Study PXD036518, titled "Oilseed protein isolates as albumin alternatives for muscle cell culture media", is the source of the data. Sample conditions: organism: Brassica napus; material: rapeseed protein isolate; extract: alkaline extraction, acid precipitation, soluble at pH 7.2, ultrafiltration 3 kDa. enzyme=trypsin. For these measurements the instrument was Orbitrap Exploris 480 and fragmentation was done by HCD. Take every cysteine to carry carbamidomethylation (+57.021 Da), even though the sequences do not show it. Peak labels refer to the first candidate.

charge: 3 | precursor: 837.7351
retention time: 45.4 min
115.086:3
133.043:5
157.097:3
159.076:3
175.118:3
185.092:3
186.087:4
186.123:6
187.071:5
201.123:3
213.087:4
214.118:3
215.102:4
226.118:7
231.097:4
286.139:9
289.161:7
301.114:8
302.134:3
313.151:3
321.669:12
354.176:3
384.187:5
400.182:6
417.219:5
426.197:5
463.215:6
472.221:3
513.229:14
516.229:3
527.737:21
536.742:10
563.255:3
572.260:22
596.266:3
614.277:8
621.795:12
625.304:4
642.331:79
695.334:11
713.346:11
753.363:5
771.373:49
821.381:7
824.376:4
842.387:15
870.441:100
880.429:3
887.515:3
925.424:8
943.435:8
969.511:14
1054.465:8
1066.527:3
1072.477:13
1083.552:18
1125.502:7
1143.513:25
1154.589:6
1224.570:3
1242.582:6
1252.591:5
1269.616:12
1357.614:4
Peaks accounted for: 157.097 = a2, 159.076 = DA-CO internal, 175.118 = y1, 185.092 = b2, 186.087 = AN internal, 186.123 = NV-CO internal, 187.071 = DA internal, 201.123 = TV internal, 213.087 = ET-H2O internal, 214.118 = NV internal, 215.102 = VD internal, 226.118 = PQ internal, 231.097 = ET internal, 286.139 = AVD internal, 289.161 = y3, 301.114 = DAN internal, 302.134 = AET internal, 313.151 = b3, 321.669 = y6^2, 354.176 = PQQ internal, 384.187 = b4, 400.182 = VDAN internal, 417.219 = y4, 426.197 = PQAE internal, 513.229 = b5, 596.266 = b6-H2O, 614.277 = b6, 625.304 = y6-NH3, 642.331 = y6, 695.334 = b7-H2O, 713.346 = b7, 753.363 = y7-H2O, 771.373 = y7, 824.376 = b8-H2O, 842.387 = b8, 870.441 = y8, 925.424 = b9-H2O, 943.435 = b9, 969.511 = y9, 1054.465 = b10-H2O, 1066.527 = y10-NH3, 1072.477 = b10, 1083.552 = y10, 1125.502 = b11-H2O, 1143.513 = b11, 1154.589 = y11, 1224.570 = b12-H2O, 1242.582 = b12, 1252.591 = y12-NH3, 1269.616 = y12, 1357.614 = b13
Sequences that fit:
1. SPQAETVETEAVDANVVEPQQGGR (95%)
2. PSQAETVETEAVDANVVEPQQGGR (5%)
PTMs: none
Chemical formula: C103H167N31O42
Calculated mass: 2510.1885 Da
Error: -2.0 ppm
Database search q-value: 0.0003